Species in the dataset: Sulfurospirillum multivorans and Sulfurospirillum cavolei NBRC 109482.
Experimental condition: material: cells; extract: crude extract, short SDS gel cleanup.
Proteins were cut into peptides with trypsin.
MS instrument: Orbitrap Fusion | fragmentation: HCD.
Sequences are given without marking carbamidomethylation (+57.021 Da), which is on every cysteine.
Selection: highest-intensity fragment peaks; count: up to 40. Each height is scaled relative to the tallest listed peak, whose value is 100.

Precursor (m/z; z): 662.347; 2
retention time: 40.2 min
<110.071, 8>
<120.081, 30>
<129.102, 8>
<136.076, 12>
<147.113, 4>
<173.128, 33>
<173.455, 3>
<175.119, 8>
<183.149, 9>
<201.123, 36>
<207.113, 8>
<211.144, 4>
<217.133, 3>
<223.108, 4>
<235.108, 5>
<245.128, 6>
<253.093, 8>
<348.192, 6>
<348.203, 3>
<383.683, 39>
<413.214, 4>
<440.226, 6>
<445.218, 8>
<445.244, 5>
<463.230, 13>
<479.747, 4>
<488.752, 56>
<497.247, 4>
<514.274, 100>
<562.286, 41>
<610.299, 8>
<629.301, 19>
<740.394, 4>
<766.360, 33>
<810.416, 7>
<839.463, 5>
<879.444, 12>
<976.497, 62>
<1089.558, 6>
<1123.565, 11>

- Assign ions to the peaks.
  - y1, 175.119
- y4, 514.274
- y5, 629.301
- y6, 766.360
- y6++, 383.683
- y7, 879.444
- y7++, 440.226
- y8, 976.497
- y8++, 488.752
- y9, 1123.565
- y9++, 562.286
- b2, 201.123
- b3, 348.192
- b4, 445.244
- b7, 810.416
- y4-NH3, 497.247
- y8-H2O++, 479.747
- a2, 173.128
- int. PI-CO, 183.149
- int. PI, 211.144
- int. FP-CO, 217.133
- int. FP, 245.128
- int. HD, 253.093
- int. PIH, 348.203
- int. PIHD, 463.230
- immonium H, 110.071
- immonium F, 120.081

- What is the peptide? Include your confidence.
  SIFPIHDPQNR
Estimated probability: 99%

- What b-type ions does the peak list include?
  b2, b3, b4 and b7.

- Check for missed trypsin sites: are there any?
  None present.

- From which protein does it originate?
  DNA-directed RNA polymerase subunit beta (rpoB, A0AA86AJL6, Sulfurospirillum multivorans), residues 56 to 66.

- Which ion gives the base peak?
  The signal at m/z 514.274 corresponds to y4, namely the last 4 residues (PQNR), charge 1+.